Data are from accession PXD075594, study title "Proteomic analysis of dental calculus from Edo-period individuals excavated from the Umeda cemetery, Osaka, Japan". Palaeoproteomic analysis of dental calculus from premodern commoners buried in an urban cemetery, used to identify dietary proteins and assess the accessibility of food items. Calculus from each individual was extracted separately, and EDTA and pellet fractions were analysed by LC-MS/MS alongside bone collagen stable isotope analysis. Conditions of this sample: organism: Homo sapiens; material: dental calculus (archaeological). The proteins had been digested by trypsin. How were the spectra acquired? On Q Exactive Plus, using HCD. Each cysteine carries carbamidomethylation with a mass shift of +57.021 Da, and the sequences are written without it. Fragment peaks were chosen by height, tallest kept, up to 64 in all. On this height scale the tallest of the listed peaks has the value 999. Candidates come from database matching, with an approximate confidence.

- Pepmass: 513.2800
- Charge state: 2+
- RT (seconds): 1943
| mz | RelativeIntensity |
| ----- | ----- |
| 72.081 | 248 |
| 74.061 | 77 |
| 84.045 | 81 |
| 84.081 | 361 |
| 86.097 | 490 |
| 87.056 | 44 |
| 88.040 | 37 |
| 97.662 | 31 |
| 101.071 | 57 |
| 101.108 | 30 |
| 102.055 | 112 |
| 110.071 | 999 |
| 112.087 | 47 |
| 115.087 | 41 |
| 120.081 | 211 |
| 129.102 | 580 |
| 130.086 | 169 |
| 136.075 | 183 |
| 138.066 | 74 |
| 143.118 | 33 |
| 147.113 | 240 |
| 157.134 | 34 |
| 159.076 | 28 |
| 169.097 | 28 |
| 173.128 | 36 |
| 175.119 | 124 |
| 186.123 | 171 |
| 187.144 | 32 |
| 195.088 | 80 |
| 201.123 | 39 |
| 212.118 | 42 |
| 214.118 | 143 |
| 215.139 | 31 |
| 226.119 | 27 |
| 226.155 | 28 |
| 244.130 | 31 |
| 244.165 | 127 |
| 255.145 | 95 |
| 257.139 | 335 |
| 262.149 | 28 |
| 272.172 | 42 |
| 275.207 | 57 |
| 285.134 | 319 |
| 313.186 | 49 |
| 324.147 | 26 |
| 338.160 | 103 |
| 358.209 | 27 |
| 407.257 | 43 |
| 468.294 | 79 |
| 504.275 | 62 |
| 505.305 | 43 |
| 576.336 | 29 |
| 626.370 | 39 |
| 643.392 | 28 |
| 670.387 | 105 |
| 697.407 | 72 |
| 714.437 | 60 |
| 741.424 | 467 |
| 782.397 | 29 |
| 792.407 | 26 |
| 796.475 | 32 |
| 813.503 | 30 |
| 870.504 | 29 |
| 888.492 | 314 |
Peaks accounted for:
* 72.081 = Imm-V
* 74.061 = Imm-T
* 110.071 = Imm-H
* 112.087 = Imm-R-NH3
* 120.081 = Imm-F
* 175.119 = y1
* 255.145 = y2-NH3
* 257.139 = a2
* 272.172 = y2
* 285.134 = b2
* 338.160 = b3-H2O
* 468.294 = y4
* 504.275 = precursor-H2O^2+
* 670.387 = y6
* 741.424 = y7
* 888.492 = y8
Sequence: HFATTPVPR
Confidence: 99%
Not ruled out: n/a
Modifications: none; Molecular formula: C47H72N14O12; Monoisotopic mass: 1024.5454 Da; Explained intensity: 47%; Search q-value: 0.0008; Order taken from the database: P6-V7